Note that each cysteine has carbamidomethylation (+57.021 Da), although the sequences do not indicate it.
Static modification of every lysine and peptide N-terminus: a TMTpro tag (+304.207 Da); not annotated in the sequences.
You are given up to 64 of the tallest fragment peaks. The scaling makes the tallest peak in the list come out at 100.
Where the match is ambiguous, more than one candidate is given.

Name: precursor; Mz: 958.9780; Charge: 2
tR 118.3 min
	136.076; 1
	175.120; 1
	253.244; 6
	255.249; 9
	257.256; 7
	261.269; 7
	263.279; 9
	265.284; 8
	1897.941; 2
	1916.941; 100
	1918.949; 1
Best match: SNMLGEENTYLWR
Certainty: 0.60
Competing matches: -
Measured neutral mass: 1915.941 Da
Peak identities:
1916.941	prec
175.120	y(1)
136.076	imm. Y

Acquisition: The sample was prepared from Cricetulus griseus. Sample details: run type: fraction series; strain: CHO-K1 GS; material: cells; extract: tryptic peptides, high pH reversed-phase fraction; fraction: fraction 3. Proteins were cut into peptides with trypsin. MS instrument: timsTOF Pro.